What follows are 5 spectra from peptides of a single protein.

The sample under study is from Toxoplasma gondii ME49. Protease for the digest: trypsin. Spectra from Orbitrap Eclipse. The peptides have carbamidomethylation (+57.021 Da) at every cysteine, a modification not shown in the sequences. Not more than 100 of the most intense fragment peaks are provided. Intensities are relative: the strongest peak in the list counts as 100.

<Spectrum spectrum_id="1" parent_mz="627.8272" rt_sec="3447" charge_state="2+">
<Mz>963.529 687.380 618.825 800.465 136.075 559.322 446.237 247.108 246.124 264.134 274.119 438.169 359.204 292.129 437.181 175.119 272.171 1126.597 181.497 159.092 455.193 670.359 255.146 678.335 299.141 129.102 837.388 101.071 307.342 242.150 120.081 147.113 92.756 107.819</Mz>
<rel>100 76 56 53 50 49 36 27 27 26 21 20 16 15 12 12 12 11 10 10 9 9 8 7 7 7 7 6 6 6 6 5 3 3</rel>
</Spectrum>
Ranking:
#1 QYYLQLSSPR, 99%
Marked peaks: a1 at 101.071; Imm-Y at 136.075; y1 at 175.119; internal-LQ at 242.150; y2-NH3 at 255.146; a2 at 264.134; y2 at 272.171; b2-H2O at 274.119; b2 at 292.129; y3 at 359.204; b3-H2O at 437.181; b3-NH3 at 438.169; y4 at 446.237; b3 at 455.193; y5 at 559.322; p-H2O^2 at 618.825; y6-NH3 at 670.359; b5-H2O at 678.335; y6 at 687.380; y7 at 800.465; y8 at 963.529; y9 at 1126.597

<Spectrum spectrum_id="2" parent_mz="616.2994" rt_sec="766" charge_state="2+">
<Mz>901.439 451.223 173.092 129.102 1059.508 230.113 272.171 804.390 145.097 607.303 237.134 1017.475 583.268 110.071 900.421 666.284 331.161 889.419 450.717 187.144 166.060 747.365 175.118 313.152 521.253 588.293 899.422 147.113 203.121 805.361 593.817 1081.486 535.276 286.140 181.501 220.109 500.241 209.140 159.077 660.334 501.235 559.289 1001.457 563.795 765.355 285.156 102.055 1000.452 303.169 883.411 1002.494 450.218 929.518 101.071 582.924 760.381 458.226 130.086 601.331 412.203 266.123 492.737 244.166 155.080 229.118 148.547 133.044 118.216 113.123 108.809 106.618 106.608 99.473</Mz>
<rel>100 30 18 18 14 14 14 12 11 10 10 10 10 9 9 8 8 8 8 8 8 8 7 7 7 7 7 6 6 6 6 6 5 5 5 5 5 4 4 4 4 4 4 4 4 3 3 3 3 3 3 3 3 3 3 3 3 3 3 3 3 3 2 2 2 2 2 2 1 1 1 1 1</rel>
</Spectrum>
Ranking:
#1 TAGTPGSTSAEPR, 99%
Marked peaks: Imm-E at 102.055; a2 at 145.097; b2-H2O at 155.080; internal-GT at 159.077; b2 at 173.092; y1 at 175.118; b3 at 230.113; y2 at 272.171; a4 at 303.169; b4-H2O at 313.152; b4 at 331.161; y9^2 at 451.223; y10-H2O^2 at 492.737; internal-PGSTSA at 501.235; y11-H2O^2 at 521.253; y5 at 559.289; p-H2O^2 at 607.303; y6 at 660.334; y7 at 747.365; y8 at 804.390; y9 at 901.439; y10 at 1002.494; y11 at 1059.508

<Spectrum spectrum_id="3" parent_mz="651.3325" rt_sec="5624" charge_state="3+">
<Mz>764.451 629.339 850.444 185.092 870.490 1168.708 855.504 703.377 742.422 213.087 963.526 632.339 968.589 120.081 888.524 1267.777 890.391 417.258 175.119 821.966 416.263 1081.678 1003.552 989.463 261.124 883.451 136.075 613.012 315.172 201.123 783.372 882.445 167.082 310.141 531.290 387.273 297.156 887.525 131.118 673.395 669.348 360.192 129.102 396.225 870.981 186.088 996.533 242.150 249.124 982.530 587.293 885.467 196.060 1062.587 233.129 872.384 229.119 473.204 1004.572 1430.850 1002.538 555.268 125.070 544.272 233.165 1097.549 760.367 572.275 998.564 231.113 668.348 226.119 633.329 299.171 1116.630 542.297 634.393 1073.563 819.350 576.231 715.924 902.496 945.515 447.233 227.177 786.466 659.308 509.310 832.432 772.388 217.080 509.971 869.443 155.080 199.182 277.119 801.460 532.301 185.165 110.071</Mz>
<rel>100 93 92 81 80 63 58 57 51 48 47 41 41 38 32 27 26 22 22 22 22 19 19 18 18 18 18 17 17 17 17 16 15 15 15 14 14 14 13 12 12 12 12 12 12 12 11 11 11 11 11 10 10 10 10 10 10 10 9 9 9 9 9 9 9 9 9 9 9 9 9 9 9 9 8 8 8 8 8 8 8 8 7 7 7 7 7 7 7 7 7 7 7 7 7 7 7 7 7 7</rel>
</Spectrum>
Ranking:
#1 EFSETPGAAVLFATDVAAR, 99%
Marked peaks: Imm-F at 120.081; y1 at 175.119; internal-PGA at 226.119; internal-AAV at 242.150; a2 at 249.124; b2 at 277.119; internal-PGAA at 297.156; internal-GAAV at 299.171; internal-PGAAV at 396.225; y4 at 416.263; internal-PGAAVL at 509.310; y5 at 531.290; b5-H2O at 576.231; y6 at 632.339; y7 at 703.377; b8 at 819.350; y8-H2O at 832.432; y8 at 850.444; b9-H2O at 872.384; b9 at 890.391; y9-H2O at 945.515; y9 at 963.526; b10 at 989.463; y10 at 1062.587

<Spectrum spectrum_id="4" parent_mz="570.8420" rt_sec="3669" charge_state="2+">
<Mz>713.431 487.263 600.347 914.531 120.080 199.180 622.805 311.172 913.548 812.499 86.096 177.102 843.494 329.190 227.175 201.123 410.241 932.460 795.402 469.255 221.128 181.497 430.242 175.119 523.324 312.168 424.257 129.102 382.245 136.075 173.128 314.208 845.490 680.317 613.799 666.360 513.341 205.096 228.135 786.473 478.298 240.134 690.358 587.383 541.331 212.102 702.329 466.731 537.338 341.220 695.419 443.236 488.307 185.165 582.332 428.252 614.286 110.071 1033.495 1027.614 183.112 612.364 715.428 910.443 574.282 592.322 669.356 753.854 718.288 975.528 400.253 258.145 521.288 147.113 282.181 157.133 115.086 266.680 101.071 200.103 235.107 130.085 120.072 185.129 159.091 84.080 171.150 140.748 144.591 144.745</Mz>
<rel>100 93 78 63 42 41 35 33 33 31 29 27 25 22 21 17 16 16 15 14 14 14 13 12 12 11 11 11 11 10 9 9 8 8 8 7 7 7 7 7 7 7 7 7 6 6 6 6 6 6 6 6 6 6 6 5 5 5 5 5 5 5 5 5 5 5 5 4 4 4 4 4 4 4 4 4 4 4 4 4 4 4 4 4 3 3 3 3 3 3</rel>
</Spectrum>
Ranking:
#1 AGVTVLLGTPGR, 99%
Marked peaks: Imm-L/I at 86.096; a2 at 101.071; internal-VT-CO at 173.128; y1 at 175.119; internal-VT-H2O at 183.112; internal-LL-CO at 199.180; internal-VT at 201.123; internal-LL at 227.175; b3 at 228.135; internal-GVT-H2O at 240.134; internal-GVT at 258.145; b4-H2O at 311.172; y3-NH3 at 312.168; internal-TVL at 314.208; y3 at 329.190; b5-H2O at 410.241; b5 at 428.252; y4 at 430.242; y5-H2O at 469.255; y5 at 487.263; a6 at 513.341; b6-H2O at 523.324; b6 at 541.331; y6-H2O at 582.332; y6 at 600.347; y7-H2O at 695.419; y7 at 713.431; y9 at 913.548

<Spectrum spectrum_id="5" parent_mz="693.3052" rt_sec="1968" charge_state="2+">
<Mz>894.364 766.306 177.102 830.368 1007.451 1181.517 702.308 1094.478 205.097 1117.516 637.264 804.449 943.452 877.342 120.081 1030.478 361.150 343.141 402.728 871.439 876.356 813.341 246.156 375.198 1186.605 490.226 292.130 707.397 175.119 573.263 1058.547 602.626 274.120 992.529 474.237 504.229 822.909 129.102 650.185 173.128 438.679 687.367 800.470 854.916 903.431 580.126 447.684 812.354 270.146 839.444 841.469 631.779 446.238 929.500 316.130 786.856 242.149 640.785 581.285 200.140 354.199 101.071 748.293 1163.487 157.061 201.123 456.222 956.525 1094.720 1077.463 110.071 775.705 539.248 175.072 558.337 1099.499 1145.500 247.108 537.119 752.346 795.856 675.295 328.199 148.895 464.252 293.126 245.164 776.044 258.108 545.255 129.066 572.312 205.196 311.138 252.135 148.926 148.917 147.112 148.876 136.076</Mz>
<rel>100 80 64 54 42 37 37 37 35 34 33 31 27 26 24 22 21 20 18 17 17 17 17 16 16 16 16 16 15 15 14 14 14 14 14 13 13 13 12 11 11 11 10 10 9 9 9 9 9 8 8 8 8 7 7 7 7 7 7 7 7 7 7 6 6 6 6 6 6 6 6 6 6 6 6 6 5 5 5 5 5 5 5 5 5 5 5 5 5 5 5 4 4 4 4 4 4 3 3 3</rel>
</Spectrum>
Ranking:
#1 GFSSLQEM[Oxidation]DEAR, 99%
Marked peaks: Imm-Q at 101.071; Imm-F at 120.081; internal-SS-H2O at 157.061; internal-SL-CO at 173.128; internal-SS at 175.072; y1 at 175.119; a2 at 177.102; internal-SL at 201.123; b2 at 205.097; internal-LQ at 242.149; y2 at 246.156; internal-QE at 258.108; b3-H2O at 274.120; b3 at 292.130; b4-H2O at 361.150; y3 at 375.198; y7-H2O^2 at 438.679; y7^2 at 447.684; b5-H2O at 474.237; y4 at 490.226; y8^2 at 504.229; y5-CH4SO at 573.263; y5 at 637.264; y6-CH4SO at 702.308; y6-H2O at 748.293; y6 at 766.306; y7-CH4SO at 830.368; y7-H2O at 876.356; y7-NH3 at 877.342; y7 at 894.364; y8-CH4SO at 943.452; y8 at 1007.451; y9-CH4SO at 1030.478; y9-NH3 at 1077.463; y9 at 1094.478; y10-CH4SO at 1117.516; y10 at 1181.517

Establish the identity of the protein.
ATP-dependent RNA helicase (TGME49_251480, S8EW15).

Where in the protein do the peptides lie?
TAGTPGSTSAEPR (94-106), AGVTVLLGTPGR (333-344), QYYLQLSSPR (577-586), EFSETPGAAVLFATDVAAR (736-754), GFSSLQEMDEAR (811-822).

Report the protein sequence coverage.
The covered part amounts to 66 of 1106 residues (6%).